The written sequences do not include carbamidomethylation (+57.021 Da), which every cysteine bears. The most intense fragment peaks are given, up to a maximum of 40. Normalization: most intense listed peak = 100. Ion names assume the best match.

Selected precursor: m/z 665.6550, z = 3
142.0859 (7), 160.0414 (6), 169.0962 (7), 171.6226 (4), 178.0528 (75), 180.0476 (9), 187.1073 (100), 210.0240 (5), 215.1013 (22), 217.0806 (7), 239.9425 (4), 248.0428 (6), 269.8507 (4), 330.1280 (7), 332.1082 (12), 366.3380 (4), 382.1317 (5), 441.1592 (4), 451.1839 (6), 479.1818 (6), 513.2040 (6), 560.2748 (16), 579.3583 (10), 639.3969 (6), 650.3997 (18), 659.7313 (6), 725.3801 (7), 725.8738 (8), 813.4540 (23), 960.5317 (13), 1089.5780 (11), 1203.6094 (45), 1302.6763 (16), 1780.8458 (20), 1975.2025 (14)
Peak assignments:
579.3583  y4
650.3997  y5
813.4540  y6
960.5317  y7
1203.6094  y9
1302.6763  y10
725.3801  y11(2+)
1780.8458  y14
215.1013  b2
330.1280  b3
187.1073  a2
217.0806  internal DT
332.1082  internal DTD
Proposed peptide: DVDTDFVNEFYAYLRK (prob. 99%)
Modified residues: none; Theoretical neutral mass: 1993.9422 Da; Bonds covered: 9 of 15; Neutral mass: 1993.943 Da

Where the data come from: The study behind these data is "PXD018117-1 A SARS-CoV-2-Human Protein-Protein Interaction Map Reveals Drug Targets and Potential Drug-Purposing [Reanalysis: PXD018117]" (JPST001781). The digesting enzyme was trypsin. Instrument used: Q Exactive Plus.